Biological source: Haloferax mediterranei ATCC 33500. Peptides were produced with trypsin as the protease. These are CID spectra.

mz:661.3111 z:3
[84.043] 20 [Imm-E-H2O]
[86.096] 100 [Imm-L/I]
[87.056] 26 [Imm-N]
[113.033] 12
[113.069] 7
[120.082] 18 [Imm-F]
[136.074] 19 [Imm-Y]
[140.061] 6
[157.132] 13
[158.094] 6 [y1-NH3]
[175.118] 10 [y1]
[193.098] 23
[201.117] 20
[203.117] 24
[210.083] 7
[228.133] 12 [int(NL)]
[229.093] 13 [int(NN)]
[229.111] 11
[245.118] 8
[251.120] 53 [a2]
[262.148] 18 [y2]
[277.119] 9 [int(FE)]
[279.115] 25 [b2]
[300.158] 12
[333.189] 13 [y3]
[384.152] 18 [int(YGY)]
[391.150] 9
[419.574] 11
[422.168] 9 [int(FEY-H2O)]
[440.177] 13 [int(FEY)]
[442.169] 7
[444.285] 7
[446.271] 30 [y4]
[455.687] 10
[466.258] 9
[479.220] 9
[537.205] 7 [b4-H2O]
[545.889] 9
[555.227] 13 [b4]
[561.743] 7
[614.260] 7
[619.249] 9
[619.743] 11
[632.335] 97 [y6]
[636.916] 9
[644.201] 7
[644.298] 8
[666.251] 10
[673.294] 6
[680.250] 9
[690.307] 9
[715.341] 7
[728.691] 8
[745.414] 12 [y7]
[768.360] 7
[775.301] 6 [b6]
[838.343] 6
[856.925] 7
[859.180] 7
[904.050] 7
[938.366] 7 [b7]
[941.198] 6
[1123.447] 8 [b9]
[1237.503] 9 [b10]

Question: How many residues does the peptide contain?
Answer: The peptide is 17 residues long.

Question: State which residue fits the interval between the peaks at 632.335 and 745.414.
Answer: The gap amounts to 113.079; the matching residue is leucine or isoleucine (L/I) at residue mass 113.084.

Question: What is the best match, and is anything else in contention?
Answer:
- FMFEYGYANNLGELASR - 99%

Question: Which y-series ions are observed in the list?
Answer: y1, y2, y3, y4, y6 and y7.

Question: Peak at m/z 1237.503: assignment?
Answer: For m/z 1237.503, the assignment is b10: the first 10 residues (FMFEYGYANN), charge 1+.

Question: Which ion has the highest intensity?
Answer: What appears at m/z 86.096 is Imm-L/I, namely the immonium ion of leucine or isoleucine.